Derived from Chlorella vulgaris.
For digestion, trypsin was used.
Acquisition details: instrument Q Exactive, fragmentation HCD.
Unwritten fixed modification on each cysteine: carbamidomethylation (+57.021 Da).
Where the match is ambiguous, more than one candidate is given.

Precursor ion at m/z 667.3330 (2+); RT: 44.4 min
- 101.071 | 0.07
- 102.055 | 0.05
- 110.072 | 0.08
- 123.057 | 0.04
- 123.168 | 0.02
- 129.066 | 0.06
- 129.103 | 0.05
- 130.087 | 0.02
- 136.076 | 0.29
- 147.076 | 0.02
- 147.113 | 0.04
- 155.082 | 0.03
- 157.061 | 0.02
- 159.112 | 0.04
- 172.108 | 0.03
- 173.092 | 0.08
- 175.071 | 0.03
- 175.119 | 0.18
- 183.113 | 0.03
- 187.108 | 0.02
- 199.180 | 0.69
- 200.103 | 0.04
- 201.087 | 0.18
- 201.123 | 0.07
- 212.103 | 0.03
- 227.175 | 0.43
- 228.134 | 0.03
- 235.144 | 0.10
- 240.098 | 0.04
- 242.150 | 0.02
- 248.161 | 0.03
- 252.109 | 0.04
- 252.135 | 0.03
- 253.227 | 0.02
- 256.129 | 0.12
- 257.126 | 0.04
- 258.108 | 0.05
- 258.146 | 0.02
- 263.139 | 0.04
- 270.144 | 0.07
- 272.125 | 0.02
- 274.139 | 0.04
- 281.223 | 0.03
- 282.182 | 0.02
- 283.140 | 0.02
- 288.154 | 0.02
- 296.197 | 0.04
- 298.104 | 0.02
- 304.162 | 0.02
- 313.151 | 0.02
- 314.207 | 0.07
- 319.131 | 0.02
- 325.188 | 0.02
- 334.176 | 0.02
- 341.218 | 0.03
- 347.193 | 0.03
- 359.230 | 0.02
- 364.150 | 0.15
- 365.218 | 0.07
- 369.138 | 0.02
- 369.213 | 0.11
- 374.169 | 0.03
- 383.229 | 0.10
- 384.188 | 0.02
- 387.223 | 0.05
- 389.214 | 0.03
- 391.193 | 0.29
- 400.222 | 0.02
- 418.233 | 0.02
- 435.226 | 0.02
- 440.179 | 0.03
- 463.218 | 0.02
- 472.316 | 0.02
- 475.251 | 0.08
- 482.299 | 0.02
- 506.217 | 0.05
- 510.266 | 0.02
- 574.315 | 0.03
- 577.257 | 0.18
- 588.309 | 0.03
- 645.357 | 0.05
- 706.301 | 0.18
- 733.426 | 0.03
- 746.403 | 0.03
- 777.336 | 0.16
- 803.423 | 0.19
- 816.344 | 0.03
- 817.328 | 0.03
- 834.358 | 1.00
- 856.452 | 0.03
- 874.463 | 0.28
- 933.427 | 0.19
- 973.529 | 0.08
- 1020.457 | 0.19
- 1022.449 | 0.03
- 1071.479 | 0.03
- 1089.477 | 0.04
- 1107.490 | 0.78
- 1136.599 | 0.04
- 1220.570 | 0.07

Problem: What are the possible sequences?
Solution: ILSSVGAEADSER
ID confidence: 99%

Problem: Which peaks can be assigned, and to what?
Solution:
175.119: y1 +R
304.162: y2 +E
391.193: y3 +S
506.217: y4 +D
577.257: y5 +A
706.301: y6 +E
777.336: y7 +A
834.358: y8 +G
933.427: y9 +V
1020.457: y10 +S
1107.490: y11 +S
1220.570: y12 +L
227.175: b2 +IL
314.207: b3 +S
374.169: y3-NH3
816.344: y8-H2O
817.328: y8-NH3
1089.477: y11-H2O
296.197: b3-H2O
383.229: b4-H2O
482.299: b5-H2O
199.180: a2
101.071: GA-CO internal
129.066: GA internal
147.076: SS-CO internal
157.061: SS-H2O internal
159.112: SV-CO internal
173.092: AE-CO internal
175.071: SS internal
183.113: LS-H2O internal
187.108: SV internal
201.087: AE internal
201.123: LS internal
228.134: VGA internal
240.098: GAE-H2O internal
256.129: SSV-H2O internal
258.108: GAE internal
270.144: LSS-H2O internal
272.125: AEA internal
274.139: SSV internal
288.154: LSS internal
387.223: LSSV internal
102.055: E immonium

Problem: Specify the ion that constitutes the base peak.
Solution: Identity of m/z 834.358: y8 - the last 8 residues (GAEADSER), charge 1+.

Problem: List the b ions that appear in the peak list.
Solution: b2 and b3.

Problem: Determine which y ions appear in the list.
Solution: y1, y2, y3, y4, y5, y6, y7, y8, y9, y10, y11 and y12.

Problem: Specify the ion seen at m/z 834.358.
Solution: The identity of the m/z 834.358 peak is y8: the last 8 residues (GAEADSER), charge 1+.